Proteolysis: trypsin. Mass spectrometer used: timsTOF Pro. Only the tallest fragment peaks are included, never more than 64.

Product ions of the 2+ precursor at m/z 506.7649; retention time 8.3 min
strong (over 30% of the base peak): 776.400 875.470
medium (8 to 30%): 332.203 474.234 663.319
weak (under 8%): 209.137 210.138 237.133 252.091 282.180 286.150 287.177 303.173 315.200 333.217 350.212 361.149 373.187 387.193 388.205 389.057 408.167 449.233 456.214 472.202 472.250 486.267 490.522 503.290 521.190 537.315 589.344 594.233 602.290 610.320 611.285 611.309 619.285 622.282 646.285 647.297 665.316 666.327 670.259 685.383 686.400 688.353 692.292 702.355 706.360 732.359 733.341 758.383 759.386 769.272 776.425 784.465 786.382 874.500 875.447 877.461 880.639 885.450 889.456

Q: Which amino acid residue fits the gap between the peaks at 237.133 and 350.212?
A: Peak-to-peak difference 113.079; matches leucine or isoleucine (L/I), residue mass 113.084.

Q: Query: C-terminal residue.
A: Arginine, R.

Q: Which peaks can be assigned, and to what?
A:
209.14 a2
237.13 b2
286.15 y2-NH3
303.17 y2
332.20 b3-H2O
350.21 b3
361.15 int(C[+57.0215]VT)
373.19 int(VLC[+57.0215])
387.19 y3-NH3
474.23 int(LC[+57.0215]VT)
486.27 y4-NH3
503.29 y4
646.29 y5-NH3
663.32 y5
758.38 y6-H2O
759.39 y6-NH3
776.40 y6
875.47 y7

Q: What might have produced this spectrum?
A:
- HVLC[+57.0215]VTQR: 99%

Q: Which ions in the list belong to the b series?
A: b2 and b3.

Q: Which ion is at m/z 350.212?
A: m/z 350.212: b3, the first 3 residues (HVL), charge 1+.

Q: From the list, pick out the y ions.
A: y2, y4, y5, y6 and y7.

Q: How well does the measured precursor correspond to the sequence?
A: m/z (calc) = 506.7715; error = -13.0 ppm.